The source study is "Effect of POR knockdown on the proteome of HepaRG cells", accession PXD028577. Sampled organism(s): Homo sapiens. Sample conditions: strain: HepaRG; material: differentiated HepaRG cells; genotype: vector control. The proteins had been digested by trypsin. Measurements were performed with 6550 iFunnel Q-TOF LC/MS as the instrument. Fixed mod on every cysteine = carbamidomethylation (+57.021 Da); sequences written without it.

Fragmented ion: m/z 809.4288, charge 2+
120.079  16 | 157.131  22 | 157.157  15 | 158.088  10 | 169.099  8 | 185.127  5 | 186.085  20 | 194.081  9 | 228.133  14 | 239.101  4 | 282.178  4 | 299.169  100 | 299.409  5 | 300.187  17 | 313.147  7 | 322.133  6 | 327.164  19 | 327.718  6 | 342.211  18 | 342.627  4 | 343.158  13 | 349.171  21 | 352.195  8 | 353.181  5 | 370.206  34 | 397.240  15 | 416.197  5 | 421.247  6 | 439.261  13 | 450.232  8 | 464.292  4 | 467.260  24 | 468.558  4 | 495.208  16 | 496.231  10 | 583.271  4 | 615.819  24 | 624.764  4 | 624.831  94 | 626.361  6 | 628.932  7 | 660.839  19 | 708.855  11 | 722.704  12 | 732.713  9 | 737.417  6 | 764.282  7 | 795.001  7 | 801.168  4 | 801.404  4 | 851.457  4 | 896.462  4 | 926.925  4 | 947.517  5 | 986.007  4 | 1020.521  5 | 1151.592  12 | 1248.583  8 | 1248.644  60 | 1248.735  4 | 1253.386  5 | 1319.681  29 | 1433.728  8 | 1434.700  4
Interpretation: ALNAPPGTSLISFSDK - 99%
Mods: none
Calculated monoisotopic mass: 1616.8410 Da
Cleavages seen: 8 of 15
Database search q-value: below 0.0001
Measured neutral mass: 1616.843 Da
Peak annotations:
120.079  16 immonium F | 157.131  22 a(2) | 157.157  15 unknown | 158.088  10 unknown | 169.099  8 unknown | 185.127  5 b(2) | 186.085  20 int NA | 194.081  9 unknown | 228.133  14 int LN | 239.101  4 unknown | 282.178  4 unknown | 299.169  100 b(3) | 299.409  5 unknown | 300.187  17 unknown | 313.147  7 unknown | 322.133  6 unknown | 327.164  19 unknown | 327.718  6 unknown | 342.211  18 a(4) | 342.627  4 unknown | 343.158  13 int PGTS | 349.171  21 y(3) | 352.195  8 b(4)-H2O | 353.181  5 b(4)-NH3 | 370.206  34 b(4) | 397.240  15 unknown | 416.197  5 unknown | 421.247  6 unknown | 439.261  13 unknown | 450.232  8 b(5)-NH3 | 464.292  4 unknown | 467.260  24 b(5) | 468.558  4 unknown | 495.208  16 unknown | 496.231  10 y(4) | 583.271  4 y(5) | 615.819  24 y(12)-H2O^2 | 624.764  4 unknown | 624.831  94 y(12)^2 | 626.361  6 unknown | 628.932  7 unknown | 660.839  19 unknown | 708.855  11 y(14)-NH3^2 | 722.704  12 unknown | 732.713  9 unknown | 737.417  6 unknown | 764.282  7 unknown | 795.001  7 unknown | 801.168  4 unknown | 801.404  4 unknown | 851.457  4 unknown | 896.462  4 y(8) | 926.925  4 unknown | 947.517  5 unknown | 986.007  4 unknown | 1020.521  5 unknown | 1151.592  12 y(11) | 1248.583  8 unknown | 1248.644  60 y(12) | 1248.735  4 unknown | 1253.386  5 unknown | 1319.681  29 y(13) | 1433.728  8 y(14) | 1434.700  4 unknown